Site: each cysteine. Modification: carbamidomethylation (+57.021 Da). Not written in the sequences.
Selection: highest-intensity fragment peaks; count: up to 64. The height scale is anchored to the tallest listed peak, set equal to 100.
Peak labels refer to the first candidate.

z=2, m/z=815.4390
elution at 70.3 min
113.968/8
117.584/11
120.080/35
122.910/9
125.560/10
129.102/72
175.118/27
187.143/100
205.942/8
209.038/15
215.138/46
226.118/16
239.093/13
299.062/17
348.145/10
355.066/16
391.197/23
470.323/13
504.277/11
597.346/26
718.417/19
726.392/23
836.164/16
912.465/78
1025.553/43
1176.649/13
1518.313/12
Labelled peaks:
m/z 120.080: immonium F
m/z 175.118: y1
m/z 187.143: a2
m/z 215.138: b2
m/z 391.197: internal-FDK
m/z 504.277: y8-H2O(2+)
m/z 597.346: y5
m/z 718.417: b6
m/z 726.392: y6
m/z 912.465: y7
m/z 1025.553: y8
Assignment: TLFDKIWESHVVR
Est. probability: 99%
Not ruled out: none close
Modified residues: none | Precursor mass error: -2.5 ppm | Share of listed intensity explained: 63% | Cleavages seen: 6 of 12 | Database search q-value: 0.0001 | Protein match: 3-isopropylmalate dehydratase large subunit (leuC, A0A0K2GK01) | Location: 5-17 | Taxon: Nitrospira moscoviensis | Precursor neutral mass: 1628.863 Da | Order taken from the database: T1-L2, F3-K5, S9-V12

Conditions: The sample material stems from Nitrospira moscoviensis. The sample: run type: fraction series; strain: M-1; genome: NZ_CP011801.1; material: cells; medium: NOB mineral salts medium with nitrite; setting: membrane bioreactor, steady state; extract: soluble protein fraction, high pH reversed-phase fractionated; fraction: high pH fraction 7. Cleavage enzyme: trypsin. Recorded on Q Exactive.